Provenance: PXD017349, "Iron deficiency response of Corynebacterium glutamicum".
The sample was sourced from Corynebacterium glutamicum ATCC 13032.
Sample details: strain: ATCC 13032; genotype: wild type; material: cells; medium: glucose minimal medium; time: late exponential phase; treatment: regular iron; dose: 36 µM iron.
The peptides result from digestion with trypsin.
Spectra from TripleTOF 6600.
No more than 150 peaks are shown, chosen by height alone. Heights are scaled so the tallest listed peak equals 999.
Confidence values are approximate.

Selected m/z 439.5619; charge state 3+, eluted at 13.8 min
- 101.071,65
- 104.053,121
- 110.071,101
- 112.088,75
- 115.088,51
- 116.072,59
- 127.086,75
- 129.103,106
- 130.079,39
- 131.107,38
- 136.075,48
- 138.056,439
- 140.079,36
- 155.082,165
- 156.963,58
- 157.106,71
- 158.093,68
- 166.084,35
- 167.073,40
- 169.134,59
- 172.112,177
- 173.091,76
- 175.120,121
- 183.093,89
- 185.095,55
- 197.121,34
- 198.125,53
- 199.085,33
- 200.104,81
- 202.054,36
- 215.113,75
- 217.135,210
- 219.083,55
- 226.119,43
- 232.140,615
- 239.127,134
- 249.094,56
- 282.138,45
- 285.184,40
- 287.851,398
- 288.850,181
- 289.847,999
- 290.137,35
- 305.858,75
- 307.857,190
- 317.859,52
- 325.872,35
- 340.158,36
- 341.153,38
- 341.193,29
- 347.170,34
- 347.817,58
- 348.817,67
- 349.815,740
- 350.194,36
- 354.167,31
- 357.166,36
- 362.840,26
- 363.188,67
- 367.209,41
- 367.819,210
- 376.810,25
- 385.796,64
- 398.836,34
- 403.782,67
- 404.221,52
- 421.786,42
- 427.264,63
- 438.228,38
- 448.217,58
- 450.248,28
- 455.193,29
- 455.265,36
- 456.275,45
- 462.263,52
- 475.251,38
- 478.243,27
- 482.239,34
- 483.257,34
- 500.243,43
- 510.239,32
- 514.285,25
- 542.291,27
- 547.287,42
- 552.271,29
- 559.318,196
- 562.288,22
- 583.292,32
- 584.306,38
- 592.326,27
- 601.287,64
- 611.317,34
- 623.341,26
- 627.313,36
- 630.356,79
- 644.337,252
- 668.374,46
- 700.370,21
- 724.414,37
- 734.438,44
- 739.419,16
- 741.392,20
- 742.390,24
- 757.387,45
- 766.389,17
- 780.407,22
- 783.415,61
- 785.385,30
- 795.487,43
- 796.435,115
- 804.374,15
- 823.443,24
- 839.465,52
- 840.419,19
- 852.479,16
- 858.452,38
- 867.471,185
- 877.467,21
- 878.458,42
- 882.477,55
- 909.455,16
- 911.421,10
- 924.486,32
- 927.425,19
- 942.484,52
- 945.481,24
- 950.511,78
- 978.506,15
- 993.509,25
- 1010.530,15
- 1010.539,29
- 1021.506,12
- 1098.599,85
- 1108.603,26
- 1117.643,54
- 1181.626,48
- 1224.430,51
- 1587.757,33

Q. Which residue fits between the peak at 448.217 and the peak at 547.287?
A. The gap is 99.070, which matches valine (V), residue mass 99.068.

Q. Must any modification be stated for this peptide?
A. Yes, specifically oxidation on M2.

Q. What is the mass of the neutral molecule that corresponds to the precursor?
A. The calculation (m/z − 1.00728) × 3 returns 1315.664 Da.

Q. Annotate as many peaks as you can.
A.
m/z 101.071: imm. Q
m/z 104.053: imm. M
m/z 112.088: imm. R-NH3
m/z 155.082: b2-CH4SO
m/z 158.093: y1-NH3
m/z 175.120: y1
m/z 215.113: y2-NH3
m/z 219.083: b2
m/z 226.119: b3-CH4SO
m/z 232.140: y2
m/z 347.170: y3
m/z 448.217: y4
m/z 514.285: y9++
m/z 547.287: y5
m/z 627.313: y6-NH3
m/z 644.337: y6
m/z 783.415: y7-NH3
m/z 882.477: y8-NH3
m/z 1010.539: y9-NH3
m/z 1098.599: y10

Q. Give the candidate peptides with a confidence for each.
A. AM[Oxidation]AQVRPVTDGR (prob. 0.99)

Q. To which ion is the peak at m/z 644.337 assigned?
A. At m/z 644.337 the ion is y6, which denotes the last 6 residues (PVTDGR), charge 1+.